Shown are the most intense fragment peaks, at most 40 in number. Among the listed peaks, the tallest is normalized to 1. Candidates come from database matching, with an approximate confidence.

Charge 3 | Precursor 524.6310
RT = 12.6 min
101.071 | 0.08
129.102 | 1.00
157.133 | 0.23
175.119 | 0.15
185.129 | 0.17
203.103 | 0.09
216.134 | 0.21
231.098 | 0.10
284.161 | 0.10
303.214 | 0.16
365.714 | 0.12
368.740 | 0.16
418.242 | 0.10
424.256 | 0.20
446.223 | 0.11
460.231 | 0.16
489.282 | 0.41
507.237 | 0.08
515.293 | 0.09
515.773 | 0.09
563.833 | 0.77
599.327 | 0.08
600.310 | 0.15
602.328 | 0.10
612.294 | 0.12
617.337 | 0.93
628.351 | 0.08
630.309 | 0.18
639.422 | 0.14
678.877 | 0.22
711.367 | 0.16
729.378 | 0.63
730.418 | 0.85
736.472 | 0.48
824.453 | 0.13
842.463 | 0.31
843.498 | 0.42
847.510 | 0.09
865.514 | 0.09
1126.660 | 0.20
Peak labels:
303.214 y(2) +RK
418.242 y(3) +D
489.282 y(4) +A
617.337 y(5) +Q
730.418 y(6) +I
365.714 y(6) 2+
843.498 y(7) +I
1126.660 y(10) +PSV
563.833 y(10) 2+
628.351 y(11) 2+ +E
678.877 y(12) 2+ +T
216.134 b(2) +SK
446.223 b(4) +TE
630.309 b(6) +PS
729.378 b(7) +V
842.463 b(8) +I
129.102 y(1)-H2O
599.327 y(5)-H2O
600.310 y(5)-NH3
612.294 b(6)-H2O
711.367 b(7)-H2O
824.453 b(8)-H2O
203.103 int(TE-CO)
231.098 int(TE)
284.161 int(PSV)
101.071 Q immonium
Ranking:
- SKTEPSVIIQADRK (99%)
PTMs: none; Theoretical neutral mass: 1570.8679 Da; Error: +2.1 ppm; Share of listed intensity explained: 78%; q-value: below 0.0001; From protein: inorganic diphosphatase (Amuc_1225, B2URG5); Position in protein: 446-459; Taxon: Akkermansia muciniphila; Order not shown by the fragments: S1-K2, P5-S6, R13-K14

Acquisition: This sample is of Akkermansia muciniphila ATCC BAA-835 origin. Experimental condition: strain: MucT (ATCC BAA-835); material: cells; medium: basal medium; treatment: vehicle control; time: 21 h. Peptides were produced with trypsin as the protease. The measurements used Orbitrap Exploris 480 as the mass spectrometer and HCD for fragmentation.